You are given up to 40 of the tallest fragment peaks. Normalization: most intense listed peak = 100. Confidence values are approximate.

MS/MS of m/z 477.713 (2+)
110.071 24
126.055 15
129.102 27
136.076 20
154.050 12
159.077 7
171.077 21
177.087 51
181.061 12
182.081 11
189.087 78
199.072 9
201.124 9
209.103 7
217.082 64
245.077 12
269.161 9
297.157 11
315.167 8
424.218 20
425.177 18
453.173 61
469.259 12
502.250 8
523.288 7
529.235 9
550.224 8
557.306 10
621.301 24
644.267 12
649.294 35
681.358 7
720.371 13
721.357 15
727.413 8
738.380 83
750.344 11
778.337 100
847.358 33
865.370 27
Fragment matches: 110.071 H immonium, 159.077 y2-H2O, 177.087 y2, 209.103 int(AH), 217.082 a2, 245.077 b2, 425.177 a4, 453.173 b4, 502.250 y5, 550.224 b5, 621.301 y6-H2O, 649.294 b6, 750.344 a7, 778.337 b7, 847.358 b8-H2O, 865.370 b8
Peptide: DEAHPVESA (99%)
Modified residues: none | Calculated mass: 953.4090 Da | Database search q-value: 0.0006 | Protein: RING finger protein 145 (RNF145, Q96MT1) | Protein's organism: Homo sapiens | Precursor neutral mass: 953.411 Da | Order not shown by the fragments: D1-E2, A3-H4
Looks chimeric with: SEGGTVKNY/2 at m/z 477.73, with 182.081 y1, 424.218 y3, 523.288 y4, 681.358 y6, 738.380 y7

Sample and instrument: The sample analysed here came from Homo sapiens. Sample conditions: material: primary tumor tissue (large intestine); clinical group: colorectal adenocarcinoma; extract: HLA class I peptides (W6/32 immunoprecipitation). Sample preparation did not include digestion with a protease. Instrument: Orbitrap Ascend.